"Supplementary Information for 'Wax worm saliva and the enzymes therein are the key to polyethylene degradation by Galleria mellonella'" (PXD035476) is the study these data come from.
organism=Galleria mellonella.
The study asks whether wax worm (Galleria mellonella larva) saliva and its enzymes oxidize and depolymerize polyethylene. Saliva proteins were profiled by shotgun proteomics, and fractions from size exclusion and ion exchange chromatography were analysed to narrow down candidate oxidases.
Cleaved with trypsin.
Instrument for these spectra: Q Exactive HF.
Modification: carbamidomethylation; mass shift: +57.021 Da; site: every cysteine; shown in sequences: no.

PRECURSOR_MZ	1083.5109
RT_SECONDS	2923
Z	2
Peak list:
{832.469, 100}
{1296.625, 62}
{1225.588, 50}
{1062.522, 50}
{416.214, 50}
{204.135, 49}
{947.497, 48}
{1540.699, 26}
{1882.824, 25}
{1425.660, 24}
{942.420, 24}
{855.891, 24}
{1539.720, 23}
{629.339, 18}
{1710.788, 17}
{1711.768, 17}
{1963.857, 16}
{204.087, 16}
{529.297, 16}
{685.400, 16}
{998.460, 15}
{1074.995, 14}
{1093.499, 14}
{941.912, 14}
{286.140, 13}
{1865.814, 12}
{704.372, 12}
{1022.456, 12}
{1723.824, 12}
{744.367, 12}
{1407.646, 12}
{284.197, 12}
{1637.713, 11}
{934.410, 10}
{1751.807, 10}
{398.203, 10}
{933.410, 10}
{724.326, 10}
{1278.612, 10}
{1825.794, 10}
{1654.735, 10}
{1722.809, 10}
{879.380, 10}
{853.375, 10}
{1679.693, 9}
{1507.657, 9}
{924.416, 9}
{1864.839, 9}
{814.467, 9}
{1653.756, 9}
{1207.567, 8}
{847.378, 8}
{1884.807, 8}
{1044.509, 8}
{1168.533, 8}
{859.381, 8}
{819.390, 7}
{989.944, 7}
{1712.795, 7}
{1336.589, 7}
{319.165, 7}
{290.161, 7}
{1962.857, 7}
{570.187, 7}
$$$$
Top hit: GLLGDGNNEAYDDFRLPN(deam)GK 0.99
Mods: deamidation on N18 | Error: +2.2 ppm | Share of listed intensity explained: 71% | Backbone bonds with an ion: 17 of 19 | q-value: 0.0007 | Observed mass: 2165.007 Da
Fragment matches:
- y7, 832.469
- y11, 1296.625
- y10, 1225.588
- y9, 1062.522
- y4, 416.214
- y2, 204.135
- y8, 947.497
- y17, 1882.824
- y12, 1425.660
- y17++ 13C, 942.420
- y15++, 855.891
- y13, 1539.720
- y15, 1710.788
- y5, 529.297
- y6, 685.400
- y18++, 998.460
- p-NH3++, 1074.995
- y17++, 941.912
- internal-LGD, 286.140
- y17-NH3, 1865.814
- y12-H2O, 1407.646
- b3, 284.197
- b15, 1637.713
- y4-H2O, 398.203
- y17-NH3++, 933.410
- b8-NH3, 724.326
- y11-H2O, 1278.612
- y16, 1825.794
- b9-NH3, 853.375
- y14, 1653.756
- y10-H2O, 1207.567
- y15-NH3++, 847.378
- y9-H2O, 1044.509
- y18-NH3++, 989.944
- y3, 319.165